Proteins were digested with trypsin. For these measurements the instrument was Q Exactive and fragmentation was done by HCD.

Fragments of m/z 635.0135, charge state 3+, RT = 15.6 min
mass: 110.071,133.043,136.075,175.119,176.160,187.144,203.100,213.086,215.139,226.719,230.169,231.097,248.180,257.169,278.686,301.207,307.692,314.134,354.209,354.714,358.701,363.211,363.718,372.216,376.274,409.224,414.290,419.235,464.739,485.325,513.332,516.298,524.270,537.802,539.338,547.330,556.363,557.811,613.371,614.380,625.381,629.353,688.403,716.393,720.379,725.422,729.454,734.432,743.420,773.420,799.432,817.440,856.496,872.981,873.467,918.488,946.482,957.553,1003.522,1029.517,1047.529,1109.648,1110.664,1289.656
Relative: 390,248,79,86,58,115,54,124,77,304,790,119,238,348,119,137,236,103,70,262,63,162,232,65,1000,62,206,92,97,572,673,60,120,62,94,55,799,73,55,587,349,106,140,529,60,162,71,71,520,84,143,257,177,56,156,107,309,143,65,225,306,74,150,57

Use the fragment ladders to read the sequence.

Precursor m/z = 635.0135, charge = 3+, neutral mass = 1902.019 Da.

Start at 19.018 (water plus a proton) and follow the y series from the C-terminus:
y1 376.274: +357.256 = K(+229.16)
y2 513.332: +137.058 = H
y3 614.380: +101.048 = T
y4 743.420: +129.040 = E
y6 957.553: +214.133 = possibly L/I + T (order not shown)
From the final y ion to the whole peptide (MH+): 945.47 = a gap, left open

b ladder from the N-terminus, baseline proton = 1.007:
b1 301.207: +300.200 = A with the terminal +229.16
b2 414.290: +113.083 = L/I
b3 485.325: +71.035 = A
b4 556.363: +71.038 = A
b5 716.393: +160.030 = C(+57.02)
b6 817.440: +101.047 = T
b7 946.482: +129.042 = E
b8 1047.529: +101.047 = T
b10 1289.656: +242.127 = possibly E + L/I (order not shown)
Step from the final b ion to the whole peptide (MH+ - H2O): 595.36 = a gap, left open

b 1047.529 plus y 743.420 differs from the neutral mass plus two protons by 113.08 = L/I

matched_peptide = [+229.1629]-AIAAC[+57.0215]TETIETHK[+229.1629]; calculated_mass = 1902.029 Da. Note that the steps do not separate L from I.

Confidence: near certain, 99%
Assignments:
376.27 y_1
513.33 y_2
257.17 y_2^2
614.38 y_3
307.69 y_3^2
743.42 y_4
372.22 y_4^2
957.55 y_6
301.21 b_1
414.29 b_2
485.33 b_3
556.36 b_4
716.39 b_5
817.44 b_6
946.48 b_7
1047.53 b_8
1289.66 b_10
363.21 y_4-18^2
799.43 b_6-18
1029.52 b_8-18
688.40 a_5
918.49 a_7
187.14 internal-TI-28
203.10 internal-TE-28
213.09 internal-TE-18
215.14 internal-TI
231.10 internal-TE
110.07 imm. H
133.04 imm. C(cam)
230.17 tag ion